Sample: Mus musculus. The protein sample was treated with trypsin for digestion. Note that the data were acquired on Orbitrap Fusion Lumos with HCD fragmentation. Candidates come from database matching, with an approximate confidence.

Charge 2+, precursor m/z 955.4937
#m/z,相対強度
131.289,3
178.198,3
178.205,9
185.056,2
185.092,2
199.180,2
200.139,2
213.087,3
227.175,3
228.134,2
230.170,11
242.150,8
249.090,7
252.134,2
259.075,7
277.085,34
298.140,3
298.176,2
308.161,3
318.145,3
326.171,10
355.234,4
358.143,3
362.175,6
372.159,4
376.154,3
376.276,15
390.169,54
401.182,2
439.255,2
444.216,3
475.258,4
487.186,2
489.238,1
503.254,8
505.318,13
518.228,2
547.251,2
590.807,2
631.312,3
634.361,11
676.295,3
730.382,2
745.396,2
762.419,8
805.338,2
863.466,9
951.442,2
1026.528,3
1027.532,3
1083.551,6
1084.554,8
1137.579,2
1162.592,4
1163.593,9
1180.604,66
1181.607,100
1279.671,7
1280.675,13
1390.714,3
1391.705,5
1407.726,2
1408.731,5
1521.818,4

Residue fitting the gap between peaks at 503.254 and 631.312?
A difference of 128.058 is observed; it matches glutamine (Q), residue mass 128.059.

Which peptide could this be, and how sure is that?
M(ox)EIIQVPGYTQEEK(tmt)
Estimated confidence: secure, 99%

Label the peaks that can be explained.
1180.604: y8; 390.169: b3; 277.085: b2; 376.276: y1; 505.318: y2; 230.170: intact tag; 634.361: y3; 326.171: b3-64; 863.466: y5; 503.254: b4; 242.150: int(IQ); 1084.554: y7 M+1; 762.419: y4; 249.090: a2; 259.075: b2-18; 1279.671: y9; 1083.551: y7; 362.175: a3; 372.159: b3-18; 355.234: int(IIQ); 475.258: a4; 1162.592: y8-18; 631.312: b5; 1027.532: y6 M+1; 318.145: int(PGY); 213.087: b2-64; 1390.714: y10-17; 1026.528: y6; 227.175: int(II); 676.295: int(PGYTQE); 199.180: int(II-28); 590.807: y8^2; 745.396: y4-17; 228.134: int(QV); 547.251: int(PGYTQ); 439.255: b4-64; 1407.726: y10; 200.139: int(QV-28); 730.382: b6

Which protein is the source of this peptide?
Lon protease homolog 2, peroxisomal (Lonp2, Q9DBN5), residues 505 to 518.

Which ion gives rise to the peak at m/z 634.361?
m/z 634.361 = y3; the last 3 residues (EEK), charge 1+.